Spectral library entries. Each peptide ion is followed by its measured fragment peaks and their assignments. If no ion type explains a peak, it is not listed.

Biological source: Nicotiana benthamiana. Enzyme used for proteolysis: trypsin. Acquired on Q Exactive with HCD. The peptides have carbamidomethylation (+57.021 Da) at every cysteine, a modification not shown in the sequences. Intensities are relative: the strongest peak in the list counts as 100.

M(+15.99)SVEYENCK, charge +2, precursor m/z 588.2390
169.096 11 int SV-H2O
171.077 11 b2-CH4SO
187.108 8 int SV
201.123 16 int VE-CO
207.080 30 a2
229.118 13 int VE
235.075 52 b2
265.118 9 int EY-CO
270.146 13 b3-CH4SO
293.112 8 int EY
306.147 8 a3
307.144 37 y2
316.131 8 b3-H2O
334.143 34 b3
399.189 10 b4-CH4SO
404.161 16 y3-NH3
421.186 43 y3
532.224 10 y4-H2O
550.229 41 y4
556.241 10 parent-CH4SO++
713.294 72 y5
824.326 25 y6-H2O
842.333 100 y6
941.401 48 y7
1028.436 21 y8
Certainty: high, 99%

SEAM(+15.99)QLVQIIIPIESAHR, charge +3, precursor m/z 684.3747
175.119 14 y1
189.086 7 a2
217.081 7 b2
341.219 6 int QLV
405.216 22 y7++
470.246 9 y4
599.287 13 y5
676.289 9 b6
712.370 9 y6
775.370 7 b7
809.425 100 y7
903.418 20 b8
922.510 18 y8
998.495 6 b9-H2O
999.495 6 b9-H2O isotope
1016.510 14 b9
1035.598 10 y9
Certainty: fairly high, 90%

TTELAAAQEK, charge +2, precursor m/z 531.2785
175.108 53 a2
185.092 61 b2-H2O
203.103 36 b2
213.087 14 int TE-H2O
231.098 17 int TE
276.156 12 y2
314.137 33 b3-H2O
332.145 15 b3
475.249 27 y4
546.290 44 y5
617.327 100 y6
730.414 55 y7
859.454 75 y8
Certainty: high, 99%

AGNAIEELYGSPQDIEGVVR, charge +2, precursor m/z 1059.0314
158.091 2 y1-NH3
175.119 12 y1
243.109 19 b3
274.187 9 y2
286.151 13 a4
314.145 42 b4
356.193 5 int GNAI
372.178 6 int IEE
399.234 9 a5
410.204 9 b5-NH3
427.232 12 b5
430.278 22 y4
539.246 5 b6-NH3
556.270 6 b6
559.320 8 y5
667.309 6 b7-H2O
668.288 15 b7-NH3
672.406 17 y6
685.319 11 b7
770.399 5 y7-NH3
781.375 13 b8-NH3
787.428 4 y7
798.396 11 b8
944.442 7 b9-NH3
961.458 5 b9
1012.541 70 y9
1018.478 5 b10
1099.575 33 y10
1138.594 4 y11-H2O
1156.592 100 y11
1301.664 4 y12-H2O
1319.656 83 y12
1432.743 28 y13
1561.786 23 y14
1672.807 6 y15-H2O
1673.810 7 y15-NH3
1690.827 37 y15
1803.900 6 y16
Certainty: high, 99%